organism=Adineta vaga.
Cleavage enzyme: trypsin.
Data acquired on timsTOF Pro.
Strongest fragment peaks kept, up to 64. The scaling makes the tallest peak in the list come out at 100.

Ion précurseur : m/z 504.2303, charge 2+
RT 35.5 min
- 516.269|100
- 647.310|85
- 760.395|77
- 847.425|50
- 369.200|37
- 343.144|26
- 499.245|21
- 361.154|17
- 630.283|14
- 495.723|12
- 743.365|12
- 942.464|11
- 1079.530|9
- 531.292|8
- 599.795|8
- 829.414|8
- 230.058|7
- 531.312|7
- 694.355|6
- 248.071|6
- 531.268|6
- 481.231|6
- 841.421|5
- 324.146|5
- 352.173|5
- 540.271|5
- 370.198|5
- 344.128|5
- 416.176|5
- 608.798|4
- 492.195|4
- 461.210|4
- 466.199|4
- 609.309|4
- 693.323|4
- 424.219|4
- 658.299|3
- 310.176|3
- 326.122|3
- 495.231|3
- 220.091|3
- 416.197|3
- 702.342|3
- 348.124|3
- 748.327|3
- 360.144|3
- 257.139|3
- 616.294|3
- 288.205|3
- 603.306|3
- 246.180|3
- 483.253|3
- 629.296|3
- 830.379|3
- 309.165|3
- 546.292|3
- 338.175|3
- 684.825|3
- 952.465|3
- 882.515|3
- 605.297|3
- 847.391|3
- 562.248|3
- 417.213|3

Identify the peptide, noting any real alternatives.
C(+57.02)SLMFHGR (confident)

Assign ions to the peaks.
230.058 → b2-H2O
248.071 → b2
343.144 → b3-H2O
352.173 → y3-NH3
361.154 → b3
369.200 → y3
416.176 → internal MFH
424.219 → y7++
492.195 → b4
495.231 → prec-H2O++
495.723 → prec-NH3++
499.245 → y4-NH3
516.269 → y4
630.283 → y5-NH3
647.310 → y5
743.365 → y6-NH3
760.395 → y6
829.414 → y7-H2O
847.425 → y7

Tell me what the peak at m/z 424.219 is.
It is y7++ at m/z 424.219: the last 7 residues (SLMFHGR), charge 2+.

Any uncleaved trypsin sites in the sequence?
None were missed.